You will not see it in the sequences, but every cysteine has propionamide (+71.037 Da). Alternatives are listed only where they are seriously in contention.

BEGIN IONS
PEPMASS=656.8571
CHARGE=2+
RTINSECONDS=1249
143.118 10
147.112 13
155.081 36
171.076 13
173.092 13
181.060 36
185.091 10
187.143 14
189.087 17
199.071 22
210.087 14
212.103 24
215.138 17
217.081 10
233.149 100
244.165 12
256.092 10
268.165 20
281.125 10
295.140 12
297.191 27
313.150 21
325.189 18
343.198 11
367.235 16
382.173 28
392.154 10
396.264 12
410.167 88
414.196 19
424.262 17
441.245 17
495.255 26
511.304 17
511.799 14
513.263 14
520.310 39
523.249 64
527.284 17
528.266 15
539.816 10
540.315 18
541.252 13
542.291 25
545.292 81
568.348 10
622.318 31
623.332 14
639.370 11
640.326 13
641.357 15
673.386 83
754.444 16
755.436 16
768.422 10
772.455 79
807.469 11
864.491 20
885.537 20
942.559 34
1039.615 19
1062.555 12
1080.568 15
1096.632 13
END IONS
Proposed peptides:
* ESGPGLVKPSQTL	99%
PTMs: none; Calculated mass: 1311.7034 Da; Explained intensity: 72%; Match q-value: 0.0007; Precursor neutral mass: 1311.700 Da; Peptide ends: one end was not made by the enzyme; Order not fixed by the main ion series: E1-S2, P9-Q11, T12-L13
Explained peaks: [(155.08, "int GP"), (185.09, "int PS"), (189.09, "a2"), (199.07, "b2-18"), (212.10, "int GPG"), (215.14, "y2-18"), (217.08, "b2"), (233.15, "y2"), (256.09, "b3-18"), (268.17, "int PGL"), (295.14, "int PSQ-18"), (313.15, "int PSQ"), (325.19, "int GPGL"), (343.20, "y3-18"), (367.24, "int PGLV"), (410.17, "b5-18"), (414.20, "int PSQT"), (441.25, "int KPSQ"), (511.30, "y10-18^2+"), (511.80, "y10-17^2+"), (520.31, "y10^2+"), (523.25, "b6-18"), (527.28, "y5-18"), (528.27, "y5-17"), (539.82, "y11-18^2+"), (545.29, "y5"), (622.32, "b7-18"), (640.33, "b7"), (673.39, "y6"), (754.44, "y7-18"), (768.42, "b8"), (772.46, "y7"), (885.54, "y8"), (942.56, "y9"), (1039.62, "y10"), (1062.56, "b11-18"), (1080.57, "b11"), (1096.63, "y11")]

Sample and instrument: Cleaved with trypsin. Fragmentation: HCD; instrument: Orbitrap Exploris 240.